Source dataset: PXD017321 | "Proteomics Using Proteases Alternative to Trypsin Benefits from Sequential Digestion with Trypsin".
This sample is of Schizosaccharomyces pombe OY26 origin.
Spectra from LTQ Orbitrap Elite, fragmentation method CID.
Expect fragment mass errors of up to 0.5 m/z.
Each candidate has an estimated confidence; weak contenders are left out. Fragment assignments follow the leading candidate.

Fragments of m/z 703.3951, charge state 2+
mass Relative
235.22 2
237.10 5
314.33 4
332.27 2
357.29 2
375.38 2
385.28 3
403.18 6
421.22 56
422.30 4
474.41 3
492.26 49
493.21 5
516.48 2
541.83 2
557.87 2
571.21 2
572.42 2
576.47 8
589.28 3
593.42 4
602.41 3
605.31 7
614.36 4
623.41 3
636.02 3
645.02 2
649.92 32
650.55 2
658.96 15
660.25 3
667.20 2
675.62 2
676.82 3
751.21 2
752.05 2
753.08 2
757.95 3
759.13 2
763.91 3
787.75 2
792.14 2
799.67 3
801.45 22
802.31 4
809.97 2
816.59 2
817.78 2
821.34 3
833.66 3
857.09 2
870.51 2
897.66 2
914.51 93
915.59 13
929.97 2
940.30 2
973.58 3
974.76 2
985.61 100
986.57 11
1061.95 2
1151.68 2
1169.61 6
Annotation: 237.10 [y2+ +FA], 421.22 [y4+ +PS], 492.26 [y5+ +A], 605.31 [y6+ +I], 973.58 [y9+ +RVI], 589.28 [b5+], 801.45 [b7+ +VI], 914.51 [b8+ +I], 985.61 [b9+ +A], 1169.61 [b11+ +PS], 658.96 [b12++ +F], 403.18 [y4-H2O+], 1151.68 [b11-H2O+], 576.47 [b11-H2O++], 649.92 [b12-H2O++], 235.22 [a2+], 422.30 [y4+ isotope], 493.21 [y5+ isotope], 802.31 [b7+ isotope], 915.59 [b8+ isotope], 974.76 [y9+ isotope], 986.57 [b9+ isotope]
Peptide matches:
- DFGIRVIIAPSFA: 0.99
Calculated monoisotopic mass: 1404.7765 Da; Precursor mass error: -0.6 ppm; Matched intensity: 82%; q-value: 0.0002; Protein: 3-isopropylmalate dehydratase (leu2, O14289); Residues: 628-640; Order not shown by the fragments: D1-I4, V6-I7, P10-S11